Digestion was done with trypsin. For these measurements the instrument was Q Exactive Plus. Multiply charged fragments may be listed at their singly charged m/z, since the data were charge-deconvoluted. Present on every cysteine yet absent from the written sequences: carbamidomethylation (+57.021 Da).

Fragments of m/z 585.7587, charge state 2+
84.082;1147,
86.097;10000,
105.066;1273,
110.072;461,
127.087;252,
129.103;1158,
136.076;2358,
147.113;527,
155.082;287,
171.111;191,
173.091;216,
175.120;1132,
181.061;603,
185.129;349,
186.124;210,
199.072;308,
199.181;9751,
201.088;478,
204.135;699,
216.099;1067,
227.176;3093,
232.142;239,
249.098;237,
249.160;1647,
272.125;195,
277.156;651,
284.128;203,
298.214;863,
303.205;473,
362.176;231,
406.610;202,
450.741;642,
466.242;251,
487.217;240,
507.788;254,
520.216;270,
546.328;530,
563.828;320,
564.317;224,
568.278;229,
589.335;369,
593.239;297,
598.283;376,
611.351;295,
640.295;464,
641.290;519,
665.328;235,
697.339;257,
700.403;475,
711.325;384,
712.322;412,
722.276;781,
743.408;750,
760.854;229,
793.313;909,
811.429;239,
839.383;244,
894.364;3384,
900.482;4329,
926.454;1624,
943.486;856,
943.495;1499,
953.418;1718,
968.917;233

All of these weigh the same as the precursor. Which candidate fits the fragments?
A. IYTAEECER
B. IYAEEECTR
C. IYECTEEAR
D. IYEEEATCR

IYTAEECER (A). Matched b and y ions stand at 6 for A, 3 for B, 3 for C and 3 for D.

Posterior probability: 0.99
What each peak is:
immonium L/I	86.097
immonium Y	136.076
y1	175.120
a2	249.160
b2	277.156
y8-H2O^2+	520.216
y4	593.239
y5	722.276
y6	793.313
y7	894.364